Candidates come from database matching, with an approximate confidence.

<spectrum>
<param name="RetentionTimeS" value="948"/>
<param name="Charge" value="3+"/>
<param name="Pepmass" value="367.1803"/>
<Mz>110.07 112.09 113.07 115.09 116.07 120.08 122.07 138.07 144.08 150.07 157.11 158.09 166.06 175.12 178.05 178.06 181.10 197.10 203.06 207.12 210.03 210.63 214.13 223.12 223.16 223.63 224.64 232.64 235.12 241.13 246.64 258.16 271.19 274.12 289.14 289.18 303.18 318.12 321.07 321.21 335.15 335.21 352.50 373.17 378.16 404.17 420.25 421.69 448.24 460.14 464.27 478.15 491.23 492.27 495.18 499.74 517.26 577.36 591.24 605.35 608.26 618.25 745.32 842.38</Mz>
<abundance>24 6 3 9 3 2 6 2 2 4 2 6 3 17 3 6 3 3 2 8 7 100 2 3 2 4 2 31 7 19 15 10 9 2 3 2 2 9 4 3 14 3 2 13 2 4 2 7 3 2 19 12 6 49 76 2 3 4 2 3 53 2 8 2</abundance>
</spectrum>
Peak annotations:
y(1) +R: 175.12
y(2) +C(cam): 335.15
y(3) +C(cam): 495.18
y(4) +L: 608.26
y(5) +H: 745.32
y(5)^2: 373.17
y(6) +P: 842.38
y(6)^2: 421.69
y(7)^2 +R: 499.74
b(2) +TR: 258.16
b(4) +PH: 492.27
b(4)^2: 246.64
b(5) +L: 605.35
b(5)^2: 303.18
y(1)-18: 157.11
y(1)-17: 158.09
y(2)-17: 318.12
y(3)-17: 478.15
y(4)-17: 591.24
y(7)-17^2: 491.23
b(2)-17: 241.13
a(4): 464.27
a(5): 577.36
PH-28 internal: 207.12
PH internal: 235.12
LC(cam) internal: 274.12
C(cam)C(cam) internal: 321.07
imm. H: 110.07
imm. R-17: 112.09
Sequence: TRPHLC(cam)C(cam)R (confidence 99%)
PTMs: carbamidomethylation on C6 and carbamidomethylation on C7; Elemental formula: C43H74N18O12S2; Precursor error: +1.4 ppm; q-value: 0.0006; Precursor neutral mass: 1098.519 Da; Residues the ladder does not order: none

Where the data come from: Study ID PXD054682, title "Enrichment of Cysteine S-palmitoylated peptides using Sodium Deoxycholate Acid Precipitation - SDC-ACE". Organisms in this study: Acyrthosiphon pisum and Mus musculus. The study introduces SDC-ACE, an enrichment method for S-palmitoylated peptides based on their co-precipitation with sodium deoxycholate under acidic conditions. It is applied to mouse brain, to six mouse tissues compared by TMTpro labelling, and to brains of diabetic db/db mice versus wild type. Sample conditions: material: tissue membrane protein fraction (pooled TMT mix of six tissues); tmt channels: kidney, heart, brain, liver, brown adipose tissue, white adipose tissue (2 replicates each), tissue mixture; extract: SDC-ACE enriched de-palmitoylated peptides; method: TMTpro labelling, high pH RP fractionation, Orbitrap Exploris 480, HCD; fraction: high pH fraction 04. Cleaved with trypsin. Fragment ions were generated by HCD.